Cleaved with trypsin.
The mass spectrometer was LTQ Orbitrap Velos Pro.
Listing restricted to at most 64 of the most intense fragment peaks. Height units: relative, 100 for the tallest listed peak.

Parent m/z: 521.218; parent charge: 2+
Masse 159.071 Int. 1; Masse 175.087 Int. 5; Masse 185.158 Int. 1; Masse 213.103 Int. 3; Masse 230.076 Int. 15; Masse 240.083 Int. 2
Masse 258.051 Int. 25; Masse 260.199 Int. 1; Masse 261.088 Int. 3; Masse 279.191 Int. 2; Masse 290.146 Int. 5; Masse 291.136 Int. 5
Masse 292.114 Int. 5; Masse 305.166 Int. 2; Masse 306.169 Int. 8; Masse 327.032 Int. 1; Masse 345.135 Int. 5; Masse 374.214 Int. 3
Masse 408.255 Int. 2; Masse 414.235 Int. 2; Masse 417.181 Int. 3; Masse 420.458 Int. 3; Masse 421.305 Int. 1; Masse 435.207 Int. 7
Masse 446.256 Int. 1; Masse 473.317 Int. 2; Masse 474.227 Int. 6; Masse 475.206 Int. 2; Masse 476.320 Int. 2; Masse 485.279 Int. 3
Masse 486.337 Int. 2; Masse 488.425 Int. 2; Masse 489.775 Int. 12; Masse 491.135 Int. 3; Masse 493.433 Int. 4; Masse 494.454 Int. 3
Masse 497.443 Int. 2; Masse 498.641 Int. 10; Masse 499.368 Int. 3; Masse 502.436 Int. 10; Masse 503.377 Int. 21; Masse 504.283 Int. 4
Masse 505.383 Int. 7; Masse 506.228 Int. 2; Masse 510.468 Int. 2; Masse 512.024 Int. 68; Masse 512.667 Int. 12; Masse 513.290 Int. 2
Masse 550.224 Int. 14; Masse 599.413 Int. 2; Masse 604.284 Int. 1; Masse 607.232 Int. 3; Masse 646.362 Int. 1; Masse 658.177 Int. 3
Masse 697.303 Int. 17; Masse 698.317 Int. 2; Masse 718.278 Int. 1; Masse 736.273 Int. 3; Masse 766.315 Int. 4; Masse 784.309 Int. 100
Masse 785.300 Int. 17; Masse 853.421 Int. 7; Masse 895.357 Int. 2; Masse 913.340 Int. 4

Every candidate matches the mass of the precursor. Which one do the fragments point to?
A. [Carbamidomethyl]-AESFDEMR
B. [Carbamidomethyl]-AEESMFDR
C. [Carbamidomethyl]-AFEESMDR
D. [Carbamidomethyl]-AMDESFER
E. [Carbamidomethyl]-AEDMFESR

A, that is, [Carbamidomethyl]-AESFDEMR. The matched b and y ions number 9 for A, 3 for B, 3 for C, 1 for D and 2 for E.

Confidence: 85%
Assignments:
y_2	306.169
y_3	435.207
y_4	550.224
y_5	697.303
y_6	784.309
y_7	913.340
b_3	345.135
b_5	607.232
b_6	736.273
y_3-H2O	417.181
y_6-H2O	766.315
y_7-H2O	895.357
b_6-H2O	718.278
y_5 iso1	698.317
y_6 iso1	785.300